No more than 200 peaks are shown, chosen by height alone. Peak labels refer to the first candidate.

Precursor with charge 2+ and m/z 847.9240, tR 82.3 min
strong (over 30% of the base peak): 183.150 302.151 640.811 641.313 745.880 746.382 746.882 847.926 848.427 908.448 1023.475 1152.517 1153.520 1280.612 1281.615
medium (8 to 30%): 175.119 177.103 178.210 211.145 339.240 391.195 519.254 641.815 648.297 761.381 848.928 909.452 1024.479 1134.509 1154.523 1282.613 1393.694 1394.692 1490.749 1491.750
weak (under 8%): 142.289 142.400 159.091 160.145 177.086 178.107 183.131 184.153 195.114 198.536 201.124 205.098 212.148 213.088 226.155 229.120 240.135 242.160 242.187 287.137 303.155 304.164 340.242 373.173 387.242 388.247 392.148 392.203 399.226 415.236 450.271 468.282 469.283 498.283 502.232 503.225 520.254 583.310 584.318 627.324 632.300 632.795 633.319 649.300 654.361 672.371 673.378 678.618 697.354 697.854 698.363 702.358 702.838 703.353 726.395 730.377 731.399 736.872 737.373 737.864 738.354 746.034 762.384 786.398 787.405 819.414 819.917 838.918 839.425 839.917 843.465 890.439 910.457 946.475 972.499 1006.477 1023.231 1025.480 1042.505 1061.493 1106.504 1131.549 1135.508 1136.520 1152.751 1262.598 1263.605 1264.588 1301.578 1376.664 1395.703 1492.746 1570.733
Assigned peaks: 175.119 y(1) +R, 304.164 y(2) +E, 391.195 y(3) +S, 519.254 y(4) +Q, 648.297 y(5) +E, 761.381 y(6) +L, 908.448 y(7) +F, 1023.475 y(8) +D, 1152.517 y(9) +E, 1280.612 y(10) +K, 640.811 y(10) 2+, 1393.694 y(11) +I, 697.354 y(11) 2+, 1490.749 y(12) +P, 745.880 y(12) 2+, 819.414 y(13) 2+ +F, 205.098 b(2) +GF, 302.151 b(3) +P, 415.236 b(4) +I, 672.371 b(6) +KE, 787.405 b(7) +D, 287.137 y(2)-NH3, 502.232 y(4)-NH3, 890.439 y(7)-H2O, 1134.509 y(9)-H2O, 1262.598 y(10)-H2O, 632.300 y(10)-NH3 2+, 1376.664 y(11)-NH3, 736.872 y(12)-H2O 2+, 654.361 b(6)-H2O, 177.103 a(2), 387.242 a(4), 838.918 p-H2O 2+, 847.926 p 2+, 183.150 int(PI-CO), 211.145 int(PI), 242.187 int(IK), 339.240 int(PIK), 373.173 int(KED), 392.148 int(EDF), 468.282 int(PIKE), 583.310 int(PIKED), 730.377 int(PIKEDF), 178.107 a(2) isotope, 184.153 int(PI-CO) isotope, 212.148 int(PI) isotope, 303.155 b(3) isotope, 340.242 int(PIK) isotope, 388.247 a(4) isotope, 392.203 y(3) isotope, 469.283 int(PIKE) isotope, 520.254 y(4) isotope, 584.318 int(PIKED) isotope, 641.313 y(10) 2+ isotope, 641.815 y(10) 2+ 2nd isotope, 649.300 y(5) isotope, 673.378 b(6) isotope, 697.854 y(11) 2+ isotope, 737.373 y(12)-H2O 2+ isotope, 746.382 y(12) 2+ isotope, 746.882 y(12) 2+ 2nd isotope, 762.384 y(6) isotope, 819.917 y(13) 2+ isotope, 839.425 p-H2O 2+ isotope, 848.427 p 2+ isotope, 848.928 p 2+ 2nd isotope, 909.452 y(7) isotope, 910.457 y(7) 2nd isotope, 1024.479 y(8) isotope, 1025.480 y(8) 2nd isotope, 1135.508 y(9)-H2O isotope, 1136.520 y(9)-H2O 2nd isotope, 1153.520 y(9) isotope, 1154.523 y(9) 2nd isotope, 1263.605 y(10)-H2O isotope, 1281.615 y(10) isotope, 1282.613 y(10) 2nd isotope, 1394.692 y(11) isotope, 1395.703 y(11) 2nd isotope, 1491.750 y(12) isotope, 1492.746 y(12) 2nd isotope
Best hit: GFPIKEDFLEQSER
How sure: 99%
Mods: none; Matched intensity: 91%; Bond coverage: 13 of 13; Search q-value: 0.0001; Residues whose order the peaks leave open: none

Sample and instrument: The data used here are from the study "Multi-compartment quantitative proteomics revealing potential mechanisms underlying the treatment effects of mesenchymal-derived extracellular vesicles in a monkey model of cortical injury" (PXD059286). Species: Macaca mulatta. Peptides were generated by digestion with trypsin. MS instrument: Orbitrap Fusion Lumos | fragmentation: HCD.